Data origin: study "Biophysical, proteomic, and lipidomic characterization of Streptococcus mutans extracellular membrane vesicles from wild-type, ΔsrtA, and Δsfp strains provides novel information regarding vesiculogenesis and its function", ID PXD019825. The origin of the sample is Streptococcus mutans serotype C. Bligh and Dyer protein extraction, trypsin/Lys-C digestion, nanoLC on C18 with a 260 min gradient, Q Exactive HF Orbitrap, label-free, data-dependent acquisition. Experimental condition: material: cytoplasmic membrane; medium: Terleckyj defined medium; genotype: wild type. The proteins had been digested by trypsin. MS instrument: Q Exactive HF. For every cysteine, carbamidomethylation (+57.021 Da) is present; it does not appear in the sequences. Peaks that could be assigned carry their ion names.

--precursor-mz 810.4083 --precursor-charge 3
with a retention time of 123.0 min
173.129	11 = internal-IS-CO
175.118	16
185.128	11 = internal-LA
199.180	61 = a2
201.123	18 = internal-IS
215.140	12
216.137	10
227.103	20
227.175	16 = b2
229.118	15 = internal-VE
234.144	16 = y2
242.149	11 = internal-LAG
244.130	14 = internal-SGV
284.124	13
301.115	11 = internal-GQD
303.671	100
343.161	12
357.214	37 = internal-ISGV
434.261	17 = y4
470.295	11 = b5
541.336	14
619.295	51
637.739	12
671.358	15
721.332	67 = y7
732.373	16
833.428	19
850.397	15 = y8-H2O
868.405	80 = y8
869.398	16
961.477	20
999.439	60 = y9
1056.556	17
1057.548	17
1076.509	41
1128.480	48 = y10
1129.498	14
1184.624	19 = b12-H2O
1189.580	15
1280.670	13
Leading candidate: LISGVLAGQDFTVEMFGDDSLSK
Est. probability: 90%
Other possibilities: none close
Chemical formula: C107H169N25O37S; Precursor mass error: +8.2 ppm; Matched intensity: 54%; Cleavages seen: 8 of 22; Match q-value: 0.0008; Taxon: Streptococcus mutans; Measured neutral mass: 2428.203 Da; Order taken from the database: S3-V5, L6-V13, G17-D19, S20-L21, S22-K23